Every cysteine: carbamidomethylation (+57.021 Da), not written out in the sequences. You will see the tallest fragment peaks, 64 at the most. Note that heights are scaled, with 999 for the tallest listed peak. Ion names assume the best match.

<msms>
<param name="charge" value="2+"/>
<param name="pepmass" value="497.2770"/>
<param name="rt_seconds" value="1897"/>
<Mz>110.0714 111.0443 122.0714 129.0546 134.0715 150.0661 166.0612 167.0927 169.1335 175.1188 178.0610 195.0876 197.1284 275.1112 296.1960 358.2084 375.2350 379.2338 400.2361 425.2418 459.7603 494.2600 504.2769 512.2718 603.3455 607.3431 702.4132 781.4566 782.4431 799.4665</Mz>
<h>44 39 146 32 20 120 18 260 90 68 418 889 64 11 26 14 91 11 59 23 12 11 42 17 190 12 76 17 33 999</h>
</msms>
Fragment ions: 175.1188 -> y1, 375.2350 -> y3, 504.2769 -> y4, 603.3455 -> y5, 702.4132 -> y6, 799.4665 -> y7, 400.2361 -> y7^2+, 195.0876 -> b2, 358.2084 -> y3-NH3, 781.4566 -> y7-H2O, 782.4431 -> y7-NH3, 459.7603 -> y8-H2O^2+, 167.0927 -> a2, 169.1335 -> int. PV-CO, 197.1284 -> int. PV, 296.1960 -> int. PVV, 425.2418 -> int. PVVE, 512.2718 -> int. PVVES, 110.0714 -> imm(H)
Likeliest peptide: GHPVVESLR, high, 99%
Modifications: none; Formula: C43H72N14O13; Precursor error: -0.9 ppm; Intensity explained: 78%; Cleavages seen: 6 of 8

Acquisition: Taxonomy: Homo sapiens. Fragmentation | HCD.